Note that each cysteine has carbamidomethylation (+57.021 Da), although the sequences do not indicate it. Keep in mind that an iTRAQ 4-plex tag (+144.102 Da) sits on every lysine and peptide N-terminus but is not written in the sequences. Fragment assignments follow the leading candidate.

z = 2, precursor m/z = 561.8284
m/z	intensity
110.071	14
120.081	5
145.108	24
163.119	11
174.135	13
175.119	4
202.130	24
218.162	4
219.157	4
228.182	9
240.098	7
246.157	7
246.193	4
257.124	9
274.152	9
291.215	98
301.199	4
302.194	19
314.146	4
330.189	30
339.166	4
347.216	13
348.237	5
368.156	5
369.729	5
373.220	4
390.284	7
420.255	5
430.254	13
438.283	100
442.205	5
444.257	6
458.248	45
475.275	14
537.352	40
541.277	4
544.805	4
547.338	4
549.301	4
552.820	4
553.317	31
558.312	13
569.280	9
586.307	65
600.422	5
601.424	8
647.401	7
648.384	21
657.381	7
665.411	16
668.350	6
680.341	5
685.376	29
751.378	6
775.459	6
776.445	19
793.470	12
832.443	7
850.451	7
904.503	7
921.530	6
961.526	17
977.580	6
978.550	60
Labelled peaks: 291.215: y_1 | 438.283: y_2 | 537.352: y_3 | 665.411: y_4 | 793.470: y_5 | 921.530: y_6 | 202.130: b_1 | 330.189: b_2 | 458.248: b_3 | 586.307: b_4 | 685.376: b_5 | 832.443: b_6 | 647.401: y_4-H2O | 648.384: y_4-NH3 | 776.445: y_5-NH3 | 904.503: y_6-NH3 | 569.280: b_4-NH3 | 668.350: b_5-NH3 | 174.135: a_1 | 302.194: a_2 | 430.254: a_3 | 558.312: a_4 | 657.381: a_5 | 552.820: prec-H2O^2 | 553.317: prec-NH3^2 | 257.124: int. QQ | 120.081: imm. F | 145.108: cleaved tag
Possible identities: {"GQQQVFK": "99%"}
Explained intensity: 70%
Bond coverage: 6 of 6
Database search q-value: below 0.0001
Protein match: Trifunctional enzyme subunit alpha, mitochondrial (Hadha, Q8BMS1)
Residues: 400-406
Species: Mus musculus

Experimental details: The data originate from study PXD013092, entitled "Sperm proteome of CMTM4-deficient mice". Taxonomy: Mus musculus. Conditions of this sample: material: sperm; itraq mix: Cmtm4 knockout and wild type. Enzymatic digestion was performed using trypsin. The mass spectrometer used for acquisition was Q Exactive.